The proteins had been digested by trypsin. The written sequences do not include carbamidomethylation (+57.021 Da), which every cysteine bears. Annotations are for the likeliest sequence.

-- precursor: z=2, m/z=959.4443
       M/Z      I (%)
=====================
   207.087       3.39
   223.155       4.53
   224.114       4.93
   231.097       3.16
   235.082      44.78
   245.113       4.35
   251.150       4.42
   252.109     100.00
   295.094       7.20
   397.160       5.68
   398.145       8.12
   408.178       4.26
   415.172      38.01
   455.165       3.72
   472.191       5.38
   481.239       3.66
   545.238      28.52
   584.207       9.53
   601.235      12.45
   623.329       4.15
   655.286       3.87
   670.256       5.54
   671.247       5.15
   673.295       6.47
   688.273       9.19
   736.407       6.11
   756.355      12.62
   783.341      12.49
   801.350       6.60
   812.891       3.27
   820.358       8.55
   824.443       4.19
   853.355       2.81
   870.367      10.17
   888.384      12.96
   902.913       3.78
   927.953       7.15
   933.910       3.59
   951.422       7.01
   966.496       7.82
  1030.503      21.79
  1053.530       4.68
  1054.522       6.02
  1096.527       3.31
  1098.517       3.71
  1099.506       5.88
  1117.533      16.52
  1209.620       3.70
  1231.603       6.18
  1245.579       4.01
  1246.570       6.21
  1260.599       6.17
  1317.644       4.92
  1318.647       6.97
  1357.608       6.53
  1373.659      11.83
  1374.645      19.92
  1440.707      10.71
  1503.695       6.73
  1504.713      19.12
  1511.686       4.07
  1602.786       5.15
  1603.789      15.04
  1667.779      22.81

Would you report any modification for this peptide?
Yes. Present: oxidation on M15.

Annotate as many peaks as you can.
252.109  b(2)
235.082  b(2)-NH3
415.172  b(3)
545.238  y(4)
1030.503  y(8)
1117.533  y(9)
888.384  b(8)
783.341  b(7)-H2O
601.235  b(5)
1373.659  b(12)
870.367  b(8)-H2O
584.207  b(5)-NH3
688.273  b(6)
820.358  y(6)
398.145  b(3)-NH3
966.496  y(8)-CH4SO
295.094  y(2)
1318.647  y(11) isotope
1503.695  y(13)
801.350  b(7)
673.295  y(5)
736.407  int(PLFQHI)
397.160  b(3)-H2O
670.256  b(6)-H2O
472.191  b(4)
671.247  b(6)-NH3
224.114  a(2)
1317.644  y(11)
1053.530  y(9)-CH4SO
223.155  int(HI-CO)
251.150  int(HI)
408.178  y(3)
623.329  int(PLFQH)
1245.579  b(11)
655.286  y(5)-H2O
455.165  b(4)-NH3
1098.517  b(10)
481.239  y(4)-CH4SO
231.097  y(2)-CH4SO

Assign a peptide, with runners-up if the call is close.
NHYGESISPLFQHIM[Oxidation]E (confidence 99%)

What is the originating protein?
Ribose-phosphate pyrophosphokinase 1 (SMACR_01739, A0A8S9A267), residues 468 to 483.

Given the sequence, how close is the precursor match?
That is an error of +0.7 ppm, since the calculated m/z is 959.4436.

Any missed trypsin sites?
No.